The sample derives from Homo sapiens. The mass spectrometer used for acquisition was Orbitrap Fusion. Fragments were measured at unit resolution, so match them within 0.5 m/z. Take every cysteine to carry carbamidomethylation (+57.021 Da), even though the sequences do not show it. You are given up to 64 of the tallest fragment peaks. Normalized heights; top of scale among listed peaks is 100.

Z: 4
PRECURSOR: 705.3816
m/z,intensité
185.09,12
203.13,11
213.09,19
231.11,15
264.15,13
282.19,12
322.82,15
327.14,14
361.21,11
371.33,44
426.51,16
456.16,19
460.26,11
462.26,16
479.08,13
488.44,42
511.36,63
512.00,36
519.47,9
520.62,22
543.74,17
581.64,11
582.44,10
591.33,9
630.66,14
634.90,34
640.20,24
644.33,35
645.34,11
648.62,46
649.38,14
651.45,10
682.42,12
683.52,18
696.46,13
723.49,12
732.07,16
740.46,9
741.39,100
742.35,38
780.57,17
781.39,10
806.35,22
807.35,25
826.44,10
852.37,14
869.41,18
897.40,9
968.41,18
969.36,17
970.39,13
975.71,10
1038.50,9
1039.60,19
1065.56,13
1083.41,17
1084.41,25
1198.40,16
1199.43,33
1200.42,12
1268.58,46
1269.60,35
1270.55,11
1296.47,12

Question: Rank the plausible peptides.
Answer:
* TEEQGIPR[Label:13C(6)15N(4)]PLHPPPPPPVQPPQHPR[Label:13C(6)15N(4)] (near certain, 99%)

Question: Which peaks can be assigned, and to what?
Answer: 185.09 is y1; 282.19 is y2; 644.33 is y5; 322.82 is y5^2; 741.39 is y6; 371.33 is y6^2; 869.41 is y7; 968.41 is y8; 1065.56 is y9; 231.11 is b2; 1268.58 is b11; 634.90 is b11^2; 683.52 is b12^2; 456.16 is b12^3; 732.07 is b13^2; 488.44 is b13^3; 780.57 is b14^2; 975.71 is b18^2; 1039.60 is b19^2; 264.15 is y2-H2O; 852.37 is y7-NH3; 213.09 is b2-H2O; 640.20 is b6-H2O; 203.13 is a2; 645.34 is y5+i; 742.35 is y6+i; 1269.60 is b11+i